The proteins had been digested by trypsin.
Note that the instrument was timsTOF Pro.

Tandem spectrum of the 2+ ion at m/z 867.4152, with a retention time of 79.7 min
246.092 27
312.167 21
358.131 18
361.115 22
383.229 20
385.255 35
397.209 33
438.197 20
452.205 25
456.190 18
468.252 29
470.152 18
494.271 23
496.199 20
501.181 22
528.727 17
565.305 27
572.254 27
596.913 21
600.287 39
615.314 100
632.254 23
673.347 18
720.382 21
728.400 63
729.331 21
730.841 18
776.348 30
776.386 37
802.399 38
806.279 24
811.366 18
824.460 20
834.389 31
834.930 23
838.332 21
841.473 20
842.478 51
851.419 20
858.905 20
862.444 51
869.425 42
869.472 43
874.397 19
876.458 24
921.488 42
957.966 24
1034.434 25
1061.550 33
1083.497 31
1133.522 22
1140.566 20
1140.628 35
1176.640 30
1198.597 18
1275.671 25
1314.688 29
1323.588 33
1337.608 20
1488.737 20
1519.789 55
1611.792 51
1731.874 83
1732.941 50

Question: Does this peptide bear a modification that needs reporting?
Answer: Yes, namely propionamide on C5.

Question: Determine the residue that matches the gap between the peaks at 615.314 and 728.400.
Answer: The gap amounts to 113.086; the matching residue is leucine or isoleucine (L/I) at residue mass 113.084.

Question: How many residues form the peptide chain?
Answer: 15 residues in total.

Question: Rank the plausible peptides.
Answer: MNSSC[Propionamide]ADILLFASYK, probability 0.99

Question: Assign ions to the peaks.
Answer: 397.209 -> y3; 468.252 -> y4; 615.314 -> y5; 728.400 -> y6; 841.473 -> y7; 1140.628 -> y10; 1314.688 -> y11; 1488.737 -> y13; 246.092 -> b2; 1337.608 -> b12; 824.460 -> y7-NH3; 858.905 -> precursor-NH3^2

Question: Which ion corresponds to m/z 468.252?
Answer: m/z 468.252: y4, the last 4 residues (ASYK), charge 1+.